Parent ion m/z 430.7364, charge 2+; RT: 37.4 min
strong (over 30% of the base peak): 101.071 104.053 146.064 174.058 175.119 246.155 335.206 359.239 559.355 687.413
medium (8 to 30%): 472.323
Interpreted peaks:
- y1, 175.12
- y2, 246.16
- y3, 359.24
- y4, 472.32
- y5, 559.36
- y6, 687.41
- b1, 174.06
- y6-H2O 2+, 335.21
- a1, 146.06
- Imm-Q, 101.07
- Imm-M, 104.05
Proposed sequence: (ac)-MQSLIAR
Assignment confidence: 99%
Other possibilities: none in contention
Share of listed intensity explained: 100%
Bond coverage: 6 of 6
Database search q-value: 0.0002
Source protein: Uncharacterized protein (BN1205_014530, A0A0F7UMW0)
Location: 1-7

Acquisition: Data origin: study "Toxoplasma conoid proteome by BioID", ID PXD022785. The sample derives from Toxoplasma gondii RH. The sample: strain: RH Δku80 TATi; material: tachyzoites; treatment: biotin; dose: 150 µM; time: 24 h; medium: ED1 medium in human foreskin fibroblasts; extract: streptavidin pulldown. The protease here was trypsin. Acquisition was done on Q Exactive.